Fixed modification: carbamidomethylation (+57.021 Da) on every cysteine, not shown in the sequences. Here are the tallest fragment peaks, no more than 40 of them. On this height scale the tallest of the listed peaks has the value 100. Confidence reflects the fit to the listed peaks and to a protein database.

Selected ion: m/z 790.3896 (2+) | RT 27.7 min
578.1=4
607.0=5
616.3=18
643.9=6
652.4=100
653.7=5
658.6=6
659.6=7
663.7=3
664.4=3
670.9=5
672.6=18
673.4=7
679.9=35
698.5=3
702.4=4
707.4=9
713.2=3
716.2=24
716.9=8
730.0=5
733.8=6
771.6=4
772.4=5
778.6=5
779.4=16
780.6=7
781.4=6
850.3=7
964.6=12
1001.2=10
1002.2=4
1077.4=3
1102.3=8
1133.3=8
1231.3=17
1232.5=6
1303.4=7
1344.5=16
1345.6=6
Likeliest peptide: IYPELNAPENYTR
Assignment confidence: 99%
Alternatives: none in contention
Modified residues: none; Bond coverage: 4 of 12; Source protein: beta-N-acetylhexosaminidase (Amuc_1815, B2UN22); Protein's organism: Akkermansia muciniphila; Measured neutral mass: 1578.765 Da
Peak labels:
578.1=4 none
607.0=5 none
616.3=18 b5
643.9=6 none
652.4=100 y11²⁺
653.7=5 none
658.6=6 none
659.6=7 none
663.7=3 none
664.4=3 none
670.9=5 none
672.6=18 none
673.4=7 none
679.9=35 none
698.5=3 none
702.4=4 a6
707.4=9 none
713.2=3 b6-NH3
716.2=24 none
716.9=8 none
730.0=5 none
733.8=6 none
771.6=4 none
772.4=5 none
778.6=5 none
779.4=16 y6
780.6=7 y6 13C
781.4=6 none
850.3=7 y7
964.6=12 y8
1001.2=10 none
1002.2=4 none
1077.4=3 none
1102.3=8 none
1133.3=8 none
1231.3=17 none
1232.5=6 none
1303.4=7 none
1344.5=16 none
1345.6=6 none

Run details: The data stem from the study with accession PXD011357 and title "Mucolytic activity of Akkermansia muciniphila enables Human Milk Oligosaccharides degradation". In terms of species, the sample is from Akkermansia muciniphila ATCC BAA-835. Sample conditions: strain: Muc T (ATCC BAA-835); material: cells; genotype: wild type; medium: basal medium with 0.5% purified mucin; time: 15 h. Protease: trypsin. The instrument was LTQ Orbitrap, and the fragmentation method was CID. Expect fragment mass errors of up to 0.5 m/z.